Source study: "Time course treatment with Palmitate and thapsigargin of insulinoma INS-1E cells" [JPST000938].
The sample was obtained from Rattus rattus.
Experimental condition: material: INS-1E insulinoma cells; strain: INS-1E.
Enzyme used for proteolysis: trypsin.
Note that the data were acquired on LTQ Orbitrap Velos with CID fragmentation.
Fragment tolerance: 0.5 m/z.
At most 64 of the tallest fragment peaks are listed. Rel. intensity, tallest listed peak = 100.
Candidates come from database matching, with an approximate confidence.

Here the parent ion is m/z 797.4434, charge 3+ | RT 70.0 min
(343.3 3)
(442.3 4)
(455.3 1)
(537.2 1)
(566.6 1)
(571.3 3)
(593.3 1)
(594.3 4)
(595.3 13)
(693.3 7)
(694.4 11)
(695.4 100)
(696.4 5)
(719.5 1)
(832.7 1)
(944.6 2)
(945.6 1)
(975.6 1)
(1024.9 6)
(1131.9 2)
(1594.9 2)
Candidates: {"[iTRAQ8plex]-TSLILSLVGEEFPEEVPAR": "90%"}
Modifications: an iTRAQ 8-plex tag on the N-terminus; Formula: C101[13C]7H176N25[15N]O34; Monoisotopic mass: 2389.3047 Da; Share of listed intensity explained: 21%; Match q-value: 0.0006; Order not fixed by the main ion series: T1-I4, S6-V8, F12-E14, P17-R19
Fragment matches: [(343.3, "y3"), (442.3, "y4"), (571.3, "y5"), (595.3, "b9 2+"), (719.5, "b4"), (832.7, "b5"), (944.6, "y8"), (945.6, "y8 M+1"), (1024.9, "b16 2+"), (1131.9, "b8")]